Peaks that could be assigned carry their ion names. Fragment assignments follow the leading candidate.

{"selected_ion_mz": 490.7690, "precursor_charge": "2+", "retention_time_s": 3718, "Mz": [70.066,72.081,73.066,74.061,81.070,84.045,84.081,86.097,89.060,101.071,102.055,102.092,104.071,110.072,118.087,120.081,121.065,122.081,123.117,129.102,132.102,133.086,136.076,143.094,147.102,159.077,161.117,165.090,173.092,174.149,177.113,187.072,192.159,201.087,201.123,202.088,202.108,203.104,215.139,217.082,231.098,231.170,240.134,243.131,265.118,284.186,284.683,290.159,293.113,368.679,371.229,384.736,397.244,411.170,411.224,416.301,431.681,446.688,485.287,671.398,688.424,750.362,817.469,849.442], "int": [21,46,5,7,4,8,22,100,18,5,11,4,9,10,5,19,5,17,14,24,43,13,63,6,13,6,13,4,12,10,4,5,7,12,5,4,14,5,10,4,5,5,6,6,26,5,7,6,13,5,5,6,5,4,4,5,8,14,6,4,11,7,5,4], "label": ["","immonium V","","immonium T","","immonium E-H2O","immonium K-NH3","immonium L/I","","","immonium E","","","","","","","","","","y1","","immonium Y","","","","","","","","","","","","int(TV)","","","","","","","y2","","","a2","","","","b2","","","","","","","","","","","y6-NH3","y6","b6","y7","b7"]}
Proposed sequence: YEKTVEVL
Conf.: 55%
Alternative assignments: YEEKISVL (5%); another sequence or form (40%)
The fragments do not clearly separate these candidates.

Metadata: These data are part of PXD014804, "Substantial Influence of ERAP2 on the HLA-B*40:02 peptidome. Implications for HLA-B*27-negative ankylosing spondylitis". The analysed material came from Homo sapiens. Conditions of this sample: strain: HMy2.C1R transfected with HLA-B*40:02; material: B lymphoblastoid cells; extract: HLA class I-bound peptides (W6/32 immunoaffinity, acid elution). The spectra come from peptides that were not subjected to protease digestion. Instrument: Q Exactive; fragmentation: HCD.